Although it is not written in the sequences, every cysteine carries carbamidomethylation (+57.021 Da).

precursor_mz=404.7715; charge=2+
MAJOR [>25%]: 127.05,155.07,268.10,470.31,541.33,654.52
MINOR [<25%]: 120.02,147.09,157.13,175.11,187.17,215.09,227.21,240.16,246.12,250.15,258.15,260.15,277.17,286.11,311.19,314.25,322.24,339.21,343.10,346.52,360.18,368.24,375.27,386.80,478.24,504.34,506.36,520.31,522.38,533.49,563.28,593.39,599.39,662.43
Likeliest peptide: GPLAPILK
Probability: 99%
Modifications: none
Mass error: +8.2 ppm
Bond coverage: 5 of 7
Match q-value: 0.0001
Species: Leishmania donovani
Neutral mass: 807.528 Da
Order not fixed by the main ion series: G1-P2, P5-I6
Peak labels: {"127.05": "a2", "147.09": "y1", "155.07": "b2", "240.16": "a3", "250.15": "b3-H2O", "260.15": "y2", "268.10": "b3", "311.19": "a4", "339.21": "b4", "470.31": "y4", "541.33": "y5", "654.52": "y6", "662.43": "b7"}

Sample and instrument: The analysed material came from Leishmania donovani. Deep proteome profiling of Leishmania donovani HU3 promastigotes used for proteogenomic re-annotation of the genome, including new protein-coding genes, N-terminal extensions and post-translational modifications. A single cultured sample was digested by different procedures (S-Trap or in-gel, trypsin or chymotrypsin) and analysed by LC-MS/MS; there are no experimental groups. Digestion protease: trypsin. The measurements were made on LTQ Orbitrap Velos. Fragment masses are of low resolution, good to about 0.5 m/z.